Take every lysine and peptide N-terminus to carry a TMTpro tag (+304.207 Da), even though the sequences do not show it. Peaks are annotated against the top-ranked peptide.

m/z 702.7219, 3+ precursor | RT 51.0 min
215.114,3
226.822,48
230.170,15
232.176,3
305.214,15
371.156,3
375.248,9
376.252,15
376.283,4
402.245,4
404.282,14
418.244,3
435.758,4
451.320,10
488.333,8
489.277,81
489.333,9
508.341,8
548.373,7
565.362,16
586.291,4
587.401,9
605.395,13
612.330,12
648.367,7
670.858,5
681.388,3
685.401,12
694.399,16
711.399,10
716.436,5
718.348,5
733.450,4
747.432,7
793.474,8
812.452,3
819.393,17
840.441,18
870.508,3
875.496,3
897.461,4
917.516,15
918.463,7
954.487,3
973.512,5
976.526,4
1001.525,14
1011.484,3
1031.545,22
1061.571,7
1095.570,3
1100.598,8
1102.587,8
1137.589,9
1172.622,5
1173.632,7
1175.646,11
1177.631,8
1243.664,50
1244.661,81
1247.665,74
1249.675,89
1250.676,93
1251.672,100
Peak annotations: 451.320: y1 | 548.373: y2 | 605.395: y3 | 733.450: y4 | 870.508: y5 | 435.758: y5++ | 376.252: b1 | 648.367: b4 | 747.432: b5 | 875.496: b6 | 1137.589: b8 | 716.436: y4-NH3 | 305.214: cleaved tag
Assignment: AGQSVQFDVHQGPK
Conf.: 90%
Calculated mass: 2105.1515 Da

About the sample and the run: Digestion was done with trypsin. Spectrometer: Orbitrap Fusion Lumos.